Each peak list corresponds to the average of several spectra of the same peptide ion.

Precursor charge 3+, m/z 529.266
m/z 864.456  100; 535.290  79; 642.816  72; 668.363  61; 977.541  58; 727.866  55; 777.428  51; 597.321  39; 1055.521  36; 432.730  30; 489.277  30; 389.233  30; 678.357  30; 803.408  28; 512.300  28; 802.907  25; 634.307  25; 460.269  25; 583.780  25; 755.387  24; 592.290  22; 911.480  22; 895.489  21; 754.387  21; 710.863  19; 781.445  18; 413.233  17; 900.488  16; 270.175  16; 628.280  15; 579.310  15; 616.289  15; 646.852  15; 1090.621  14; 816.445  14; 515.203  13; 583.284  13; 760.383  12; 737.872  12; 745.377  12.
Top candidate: MGITQC[Carbamidomethyl]NIAHALEK
Est. probability: 0.99
PTMs: carbamidomethylation on C6 | Molecular formula: C66H112N20O21S2 | Bond coverage: 10 of 13 | Residues the ladder does not order: G2-I3, L12-K14
Assigned peaks: y3 +LEK at 389.233 | y4 +A at 460.269 | y5 +H at 597.321 | y6 +A at 668.363 | y7 +I at 781.445 | y8 +N at 895.489 | y9 +C[Carbamidomethyl] at 1055.521 | y10^2 +Q at 592.290 | y11^2 +T at 642.816 | y13^2 +GI at 727.866 | y5-H2O at 579.310 | y10-H2O^2 at 583.284 | y10-NH3^2 at 583.780 | y11-NH3^2 at 634.307

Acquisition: The biological material was derived from Zea mays. Fragmentation used: CID.